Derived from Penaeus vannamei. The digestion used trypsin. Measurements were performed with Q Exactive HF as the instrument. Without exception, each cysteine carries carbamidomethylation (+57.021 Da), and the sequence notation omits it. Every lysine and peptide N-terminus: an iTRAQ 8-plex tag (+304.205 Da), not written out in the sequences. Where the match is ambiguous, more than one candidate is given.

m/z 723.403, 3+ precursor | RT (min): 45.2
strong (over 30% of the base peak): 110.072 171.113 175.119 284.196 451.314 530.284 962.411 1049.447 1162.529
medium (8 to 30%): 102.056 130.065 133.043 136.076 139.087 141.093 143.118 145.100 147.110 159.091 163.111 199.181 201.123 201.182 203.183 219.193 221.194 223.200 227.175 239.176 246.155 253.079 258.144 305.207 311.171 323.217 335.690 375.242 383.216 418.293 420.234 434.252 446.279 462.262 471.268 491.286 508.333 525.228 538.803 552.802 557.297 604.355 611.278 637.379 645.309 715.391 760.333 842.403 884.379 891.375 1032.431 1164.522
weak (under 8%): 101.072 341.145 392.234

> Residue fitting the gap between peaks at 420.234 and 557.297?
Taking the difference yields 137.063, in agreement with histidine (H), residue mass 137.059.

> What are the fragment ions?
451.314: y(1), 508.333: y(2), 637.379: y(3), 420.234: b(1), 557.297: b(2), 335.690: b(3)(2+), 392.234: b(4)(2+), 471.268: b(6)(2+), 552.802: b(7)(2+), 246.155: y(2)-17(2+), 462.262: b(6)-18(2+), 101.072: imm. Q, 102.056: imm. E, 110.072: imm. H, 136.076: imm. Y

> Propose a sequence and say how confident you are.
DHILTGYIQSVEGK
Chance of being right: 0.99

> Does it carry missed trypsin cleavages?
No, none.